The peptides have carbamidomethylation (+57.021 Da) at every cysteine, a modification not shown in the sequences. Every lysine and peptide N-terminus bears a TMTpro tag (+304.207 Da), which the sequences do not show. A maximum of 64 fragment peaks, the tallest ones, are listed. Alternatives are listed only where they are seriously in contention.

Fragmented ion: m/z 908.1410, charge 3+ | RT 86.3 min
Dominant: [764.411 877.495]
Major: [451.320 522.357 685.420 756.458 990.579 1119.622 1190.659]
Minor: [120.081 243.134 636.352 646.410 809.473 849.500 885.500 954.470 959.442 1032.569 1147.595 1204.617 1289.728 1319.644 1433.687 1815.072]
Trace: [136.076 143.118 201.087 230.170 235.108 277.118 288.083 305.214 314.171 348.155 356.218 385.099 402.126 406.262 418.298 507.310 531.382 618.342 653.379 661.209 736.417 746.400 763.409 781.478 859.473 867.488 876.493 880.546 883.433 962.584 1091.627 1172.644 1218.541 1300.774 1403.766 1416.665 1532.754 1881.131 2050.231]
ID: TTEQLIEAVNN(+0.98)GDFEAYAK (confident, 99%)
Mods: deamidation on N11
Elemental formula: C108[13C]14H190N24[15N]4O41
Monoisotopic mass: 2721.3994 Da
Precursor error: +0.6 ppm
Explained intensity: 83%
Protein: Calcium/calmodulin-dependent protein kinase type II subunit beta (Camk2b, P08413)
Neutral mass: 2721.401 Da
Peaks accounted for:
  877.50 b5
  764.41 b4
  990.58 b6
  1119.62 b7
  522.36 y2
  685.42 y3
  756.46 y4
  1190.66 b8
  451.32 y1
  636.35 b3
  885.50 y5
  1289.73 b9
  1433.69 y10
  1032.57 y6
  1204.62 y8
  1319.64 y9
  120.08 F immonium
  243.13 internal IE
  849.50 a5
  1147.60 y7
  1403.77 b10
  402.13 internal NN(+0.98)GD
  507.31 b2
  406.26 b1
  305.21 intact tag
  277.12 internal FE
  288.08 internal N(+0.98)GD
  136.08 Y immonium
  618.34 b3-H2O
  736.42 a4
  1416.67 y10-NH3
  962.58 a6
  867.49 y5-H2O
  314.17 internal IEA
  746.40 b4-H2O
  235.11 internal AY
  201.09 internal EA
  356.22 internal LIE
  348.16 internal FEA
  1091.63 a7
  1172.64 b8-H2O
  1532.75 y11

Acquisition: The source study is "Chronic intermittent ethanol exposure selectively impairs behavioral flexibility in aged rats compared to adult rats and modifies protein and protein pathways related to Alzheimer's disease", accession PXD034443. This one is from Rattus norvegicus. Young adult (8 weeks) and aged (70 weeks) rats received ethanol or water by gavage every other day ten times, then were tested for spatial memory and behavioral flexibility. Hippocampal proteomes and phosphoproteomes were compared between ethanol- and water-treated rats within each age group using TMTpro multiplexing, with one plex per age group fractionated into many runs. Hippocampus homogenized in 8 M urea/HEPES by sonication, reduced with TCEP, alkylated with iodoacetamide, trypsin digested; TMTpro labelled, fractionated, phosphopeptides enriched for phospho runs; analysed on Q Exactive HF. Cleaved with trypsin. Instrument: Q Exactive HF.